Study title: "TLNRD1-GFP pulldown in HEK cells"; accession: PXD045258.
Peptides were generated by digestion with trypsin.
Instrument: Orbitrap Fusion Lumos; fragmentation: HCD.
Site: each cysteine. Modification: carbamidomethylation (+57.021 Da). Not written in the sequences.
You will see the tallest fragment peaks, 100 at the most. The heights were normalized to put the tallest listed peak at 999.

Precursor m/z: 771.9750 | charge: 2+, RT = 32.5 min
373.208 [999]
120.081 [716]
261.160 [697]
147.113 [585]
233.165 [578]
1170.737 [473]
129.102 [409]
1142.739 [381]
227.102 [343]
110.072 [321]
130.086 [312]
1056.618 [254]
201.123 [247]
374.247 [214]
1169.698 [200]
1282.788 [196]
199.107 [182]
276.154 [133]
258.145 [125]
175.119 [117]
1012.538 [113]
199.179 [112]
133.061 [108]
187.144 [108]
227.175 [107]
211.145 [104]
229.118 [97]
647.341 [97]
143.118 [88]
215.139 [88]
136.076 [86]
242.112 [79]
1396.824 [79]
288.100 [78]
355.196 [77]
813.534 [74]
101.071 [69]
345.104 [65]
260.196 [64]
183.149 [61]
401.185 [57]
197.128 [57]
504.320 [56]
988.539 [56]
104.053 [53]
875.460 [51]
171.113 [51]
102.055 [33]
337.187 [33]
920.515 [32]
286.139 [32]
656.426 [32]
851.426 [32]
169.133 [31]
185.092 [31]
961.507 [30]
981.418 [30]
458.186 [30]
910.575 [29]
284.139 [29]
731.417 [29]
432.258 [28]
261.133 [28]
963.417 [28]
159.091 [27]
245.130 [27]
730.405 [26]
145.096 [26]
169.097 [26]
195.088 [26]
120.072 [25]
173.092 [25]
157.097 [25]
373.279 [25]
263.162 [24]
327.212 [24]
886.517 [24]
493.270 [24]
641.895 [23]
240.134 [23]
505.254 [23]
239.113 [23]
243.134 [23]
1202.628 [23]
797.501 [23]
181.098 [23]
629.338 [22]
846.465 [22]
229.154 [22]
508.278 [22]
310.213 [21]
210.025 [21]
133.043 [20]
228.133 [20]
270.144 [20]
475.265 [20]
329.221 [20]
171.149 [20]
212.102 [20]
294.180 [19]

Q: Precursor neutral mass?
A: 1541.935 Da. Working: subtract the proton mass 1.00728 from the m/z, then multiply by 2.

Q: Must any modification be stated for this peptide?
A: None.

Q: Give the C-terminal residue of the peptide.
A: Lysine, symbol K.

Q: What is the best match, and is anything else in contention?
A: FLLLGLRPFIPEK
Chance of being right: 99%

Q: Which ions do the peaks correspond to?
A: 102.055 [imm(E)] | 120.081 [imm(F)] | 129.102 [y1-H2O] | 130.086 [y1-NH3] | 143.118 [internal LG-CO] | 147.113 [y1] | 171.113 [internal LG] | 183.149 [internal IP-CO] | 199.107 [internal PE-CO] | 199.179 [internal LL-CO] | 211.145 [internal IP] | 227.102 [internal PE] | 227.175 [internal LL] | 233.165 [a2] | 245.130 [internal PF] | 258.145 [y2-H2O] | 261.160 [b2] | 276.154 [y2] | 327.212 [internal GLR] | 355.196 [y3-H2O] | 373.208 [y3] | 374.247 [b3] | 641.895 [y11++] | 730.405 [y6] | 813.534 [b7] | 886.517 [y7] | 910.575 [b8] | 1056.618 [y9] | 1142.739 [a10] | 1169.698 [y10] | 1170.737 [b10] | 1282.788 [y11] | 1396.824 [b12]

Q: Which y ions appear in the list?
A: y1, y2, y3, y6, y7, y9, y10 and y11.

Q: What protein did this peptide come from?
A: Cerebral cavernous malformations 2 protein (CCM2, Q9BSQ5), residues 348 to 360.

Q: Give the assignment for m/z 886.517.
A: The ion observed at m/z 886.517 is y7. It represents the last 7 residues (RPFIPEK), charge 1+.

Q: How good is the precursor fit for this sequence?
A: The theoretical value, m/z 771.9740, yields a relative error of +1.3 ppm.